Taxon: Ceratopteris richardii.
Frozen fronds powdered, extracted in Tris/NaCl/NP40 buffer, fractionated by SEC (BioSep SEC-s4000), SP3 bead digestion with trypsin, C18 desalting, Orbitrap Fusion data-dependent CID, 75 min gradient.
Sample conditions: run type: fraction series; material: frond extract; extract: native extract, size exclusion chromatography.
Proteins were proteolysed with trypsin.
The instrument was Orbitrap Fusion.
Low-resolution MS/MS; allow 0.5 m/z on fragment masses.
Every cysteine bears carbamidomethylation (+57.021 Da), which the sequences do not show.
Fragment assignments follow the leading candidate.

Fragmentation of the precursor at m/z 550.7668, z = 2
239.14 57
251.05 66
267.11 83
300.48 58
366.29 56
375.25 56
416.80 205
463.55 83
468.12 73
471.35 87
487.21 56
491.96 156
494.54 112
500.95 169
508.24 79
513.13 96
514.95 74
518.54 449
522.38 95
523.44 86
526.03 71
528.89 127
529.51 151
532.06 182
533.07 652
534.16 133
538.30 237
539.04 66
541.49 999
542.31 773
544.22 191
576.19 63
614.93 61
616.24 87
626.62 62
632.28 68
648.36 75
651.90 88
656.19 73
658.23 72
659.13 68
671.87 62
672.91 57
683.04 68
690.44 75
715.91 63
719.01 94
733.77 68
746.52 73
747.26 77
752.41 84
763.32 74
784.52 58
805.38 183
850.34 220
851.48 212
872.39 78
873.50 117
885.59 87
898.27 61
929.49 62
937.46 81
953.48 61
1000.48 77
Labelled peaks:
616.24,y6
763.32,y7 +F
850.34,y8 +S
937.46,y9 +S
251.05,b2 +YS
416.80,y8-18(2+)
541.49,parent-18(2+)
Candidate: YSSFDSPLGK, probability 0.99
Formula: C50H73N11O17; Precursor error: +0.4 ppm; Intensity explained: 20%; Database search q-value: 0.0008; Source protein: Xylose isomerase (KP509_03G048400, A0A8T2V7G7); Taxon: Ceratopteris richardii